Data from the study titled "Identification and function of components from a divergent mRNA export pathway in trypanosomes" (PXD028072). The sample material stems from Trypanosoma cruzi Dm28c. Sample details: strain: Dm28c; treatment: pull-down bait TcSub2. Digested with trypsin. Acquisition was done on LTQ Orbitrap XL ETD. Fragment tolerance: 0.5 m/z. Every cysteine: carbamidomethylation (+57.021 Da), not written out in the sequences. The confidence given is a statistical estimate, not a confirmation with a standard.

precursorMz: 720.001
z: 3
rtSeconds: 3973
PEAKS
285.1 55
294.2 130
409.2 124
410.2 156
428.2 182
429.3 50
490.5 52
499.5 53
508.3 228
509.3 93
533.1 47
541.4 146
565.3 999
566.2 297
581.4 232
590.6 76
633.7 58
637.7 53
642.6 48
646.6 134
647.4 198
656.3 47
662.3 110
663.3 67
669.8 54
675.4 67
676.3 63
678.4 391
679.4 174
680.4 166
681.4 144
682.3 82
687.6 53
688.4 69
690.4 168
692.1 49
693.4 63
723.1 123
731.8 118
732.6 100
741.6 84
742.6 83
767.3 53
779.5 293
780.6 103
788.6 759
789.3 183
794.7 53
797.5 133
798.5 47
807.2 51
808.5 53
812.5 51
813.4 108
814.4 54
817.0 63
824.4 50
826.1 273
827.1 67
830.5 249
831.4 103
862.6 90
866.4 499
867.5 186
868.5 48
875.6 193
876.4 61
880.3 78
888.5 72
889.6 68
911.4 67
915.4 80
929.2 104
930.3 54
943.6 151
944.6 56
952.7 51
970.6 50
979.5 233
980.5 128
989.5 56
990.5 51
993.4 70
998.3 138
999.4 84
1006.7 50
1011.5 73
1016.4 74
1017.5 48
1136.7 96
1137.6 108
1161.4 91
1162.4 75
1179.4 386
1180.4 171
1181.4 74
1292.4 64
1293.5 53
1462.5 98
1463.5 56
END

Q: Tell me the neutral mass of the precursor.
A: 2156.981 Da, i.e. (m/z − 1.00728) × 3.

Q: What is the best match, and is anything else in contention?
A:
* FADDSYTESYISTIGVDFK (0.99)

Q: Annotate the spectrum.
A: 294.2 y2 | 409.2 y3 | 490.5 y9++ | 508.3 y4 | 509.3 y4 M+1 | 565.3 y5 | 566.2 y5 M+1 | 581.4 b10-H2O++ | 637.7 b11-H2O++ | 646.6 b11++ | 678.4 y6 | 679.4 y6 M+1 | 690.4 b12++ | 731.8 b13-H2O++ | 779.5 y7 | 780.6 y7 M+1 | 788.6 b14-H2O++ | 797.5 b14++ | 826.1 b15++ | 866.4 y8 | 867.5 y8 M+1 | 875.6 b16++ | 911.4 b8-H2O | 970.6 y17++ | 979.5 y9 | 980.5 y9 M+1 | 998.3 b9-H2O | 999.4 b9-H2O M+1 | 1016.4 b9 | 1017.5 b9 M+1 | 1161.4 b10-H2O | 1162.4 b10-H2O M+1 | 1179.4 b10 | 1180.4 b10 M+1 | 1292.4 b11 | 1293.5 b11 M+1

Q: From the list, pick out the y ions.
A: y2, y3, y4, y5, y6, y7, y8, y9 and y17.

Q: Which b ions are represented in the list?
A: b9, b10, b11, b12, b14, b15 and b16.

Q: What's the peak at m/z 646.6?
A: The ion at m/z 646.6 is b11++, corresponding to the first 11 residues (FADDSYTESYI), charge 2+.